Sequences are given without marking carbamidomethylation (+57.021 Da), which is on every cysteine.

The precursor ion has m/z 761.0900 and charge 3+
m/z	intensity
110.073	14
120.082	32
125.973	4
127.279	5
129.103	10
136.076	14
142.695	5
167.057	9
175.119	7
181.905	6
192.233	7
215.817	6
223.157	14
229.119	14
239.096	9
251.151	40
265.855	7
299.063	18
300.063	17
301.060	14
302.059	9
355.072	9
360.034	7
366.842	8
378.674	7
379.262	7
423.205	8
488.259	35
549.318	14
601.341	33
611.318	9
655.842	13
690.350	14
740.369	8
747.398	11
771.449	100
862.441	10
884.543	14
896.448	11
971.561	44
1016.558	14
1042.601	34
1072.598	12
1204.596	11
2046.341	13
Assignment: HLNIAKEGFTQASLGLLANQR
Estimated confidence: 99%
Other candidates: n/a
PTMs: none; Formula: C100H165N31O30; Theoretical neutral mass: 2280.2339 Da; Precursor error: +6.3 ppm; Explained intensity: 62%; Backbone bonds with an ion: 10 of 20; Protein's organism: Homo sapiens; Observed mass: 2280.248 Da; Order not fixed by the main ion series: N3-A5, K6-Q11, G15-L16, A18-Q20
Interpreted peaks:
- immonium H, 110.073
- immonium F, 120.082
- y1, 175.119
- a2, 223.157
- b2, 251.151
- y4, 488.259
- b5, 549.318
- y5, 601.341
- b11-18^2+, 611.318
- b12^2+, 655.842
- b13-18^2+, 690.350
- b14-17^2+, 747.398
- y7, 771.449
- y8, 884.543
- y9, 971.561
- y10, 1042.601
- y20^2+, 1072.598

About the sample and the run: In terms of species, the sample is from Homo sapiens. Proteins were subjected to digestion with trypsin. Precursors were fragmented using HCD.